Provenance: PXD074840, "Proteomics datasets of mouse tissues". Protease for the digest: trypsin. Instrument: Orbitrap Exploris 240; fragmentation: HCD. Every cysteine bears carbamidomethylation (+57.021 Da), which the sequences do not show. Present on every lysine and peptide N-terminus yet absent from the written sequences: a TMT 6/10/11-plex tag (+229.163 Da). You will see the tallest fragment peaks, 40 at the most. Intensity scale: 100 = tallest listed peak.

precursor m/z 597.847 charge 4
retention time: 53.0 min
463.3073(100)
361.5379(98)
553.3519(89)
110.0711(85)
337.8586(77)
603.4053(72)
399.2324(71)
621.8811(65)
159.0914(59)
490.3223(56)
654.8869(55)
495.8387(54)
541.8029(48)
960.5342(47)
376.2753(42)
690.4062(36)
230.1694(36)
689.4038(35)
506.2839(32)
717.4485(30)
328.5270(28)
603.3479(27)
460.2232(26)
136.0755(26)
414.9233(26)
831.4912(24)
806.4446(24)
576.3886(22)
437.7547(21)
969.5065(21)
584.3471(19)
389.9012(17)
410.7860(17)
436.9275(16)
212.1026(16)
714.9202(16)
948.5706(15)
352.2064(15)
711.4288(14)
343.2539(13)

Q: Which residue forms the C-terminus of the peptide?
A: K (lysine).

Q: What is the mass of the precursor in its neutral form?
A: Neutral mass: 2387.359 Da; formula: (m/z − 1.00728) × 4.

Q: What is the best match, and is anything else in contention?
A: LFINNEWHDAVSKK
Conf.: very high, 98%

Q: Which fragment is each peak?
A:
376.2753  y1
410.7860  y3++
495.8387  y5++
553.3519  y6++
621.8811  y7++
414.9233  y7+++
714.9202  y8++
343.2539  b1
490.3223  b2
603.4053  b3
717.4485  b4
831.4912  b5
960.5342  b6
110.0711  Imm-H
159.0914  Imm-W
230.1694  whole tag

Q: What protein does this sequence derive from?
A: Aldehyde dehydrogenase X, mitochondrial (Aldh1b1, Q9CZS1), residues 41 to 54.

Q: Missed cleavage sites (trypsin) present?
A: 1, located after K13.

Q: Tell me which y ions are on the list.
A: y1, y3, y5, y6, y7 and y8.

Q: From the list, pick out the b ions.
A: b1, b2, b3, b4, b5 and b6.